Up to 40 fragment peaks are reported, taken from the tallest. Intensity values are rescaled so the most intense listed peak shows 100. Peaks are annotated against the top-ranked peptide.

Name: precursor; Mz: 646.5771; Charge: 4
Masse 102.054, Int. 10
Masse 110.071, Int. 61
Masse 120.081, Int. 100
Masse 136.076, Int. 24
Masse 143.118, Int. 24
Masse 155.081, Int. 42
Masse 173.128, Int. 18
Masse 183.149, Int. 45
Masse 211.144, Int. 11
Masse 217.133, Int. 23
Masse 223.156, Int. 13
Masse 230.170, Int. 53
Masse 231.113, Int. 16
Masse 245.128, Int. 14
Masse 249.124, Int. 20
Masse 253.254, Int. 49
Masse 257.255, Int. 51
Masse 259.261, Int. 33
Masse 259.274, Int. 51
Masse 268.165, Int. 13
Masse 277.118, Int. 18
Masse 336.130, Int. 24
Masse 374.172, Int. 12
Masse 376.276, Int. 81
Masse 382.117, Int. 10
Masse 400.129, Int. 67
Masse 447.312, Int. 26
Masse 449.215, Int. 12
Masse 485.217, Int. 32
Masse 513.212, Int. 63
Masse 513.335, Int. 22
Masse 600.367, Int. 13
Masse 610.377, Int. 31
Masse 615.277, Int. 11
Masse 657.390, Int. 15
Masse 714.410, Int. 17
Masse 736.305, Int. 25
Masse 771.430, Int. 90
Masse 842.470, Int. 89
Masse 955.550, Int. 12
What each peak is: y_1 +K[TMT6plex] (376.276), y_2 +H (513.335), y_3 +S (600.367), y_4 +G (657.390), y_5 +G (714.410), y_6 +G (771.430), y_7 +A (842.470), y_8 +I (955.550), b_3 +DM[Oxidation]H (400.129), b_4 +I (513.212), b_3-CH4SO (336.130), b_3-H2O (382.117), b_4-CH4SO (449.215), b_7-H2O (736.305), a_4 (485.217), internal PG (155.081), internal IP-CO (183.149), internal IP (211.144), internal PF-CO (217.133), internal FT-H2O (231.113), internal PF (245.128), internal FT (249.124), internal IPG (268.165), internal FE (277.118), internal PFE (374.172), internal PGSPFE (615.277), imm(E) (102.054), imm(H) (110.071), imm(F) (120.081), cleaved tag (230.170)
Top hit: DM[Oxidation]HIPGSPFEFTVGPIAGGGSHK[TMT6plex]
Probability correct: 85%
Modifications: oxidation on M2 and a TMT 6/10/11-plex tag on K23
Elemental formula: C113[13C]4H176N29[15N]O34S
Mass error: +0.1 ppm
Share of listed intensity explained: 76%
Bonds covered: 10 of 22
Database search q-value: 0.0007
Species: Mytilus galloprovincialis
Measured neutral mass: 2582.279 Da

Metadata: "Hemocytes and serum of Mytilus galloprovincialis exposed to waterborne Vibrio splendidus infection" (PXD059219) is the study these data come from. The sample derives from Mytilus galloprovincialis. The sample: run type: fraction series; material: hemocytes; tmt mix: 5 control and 5 Vibrio splendidus infected pools; fraction: high pH fraction 5. Proteolysis: trypsin. Run on LTQ Orbitrap Elite.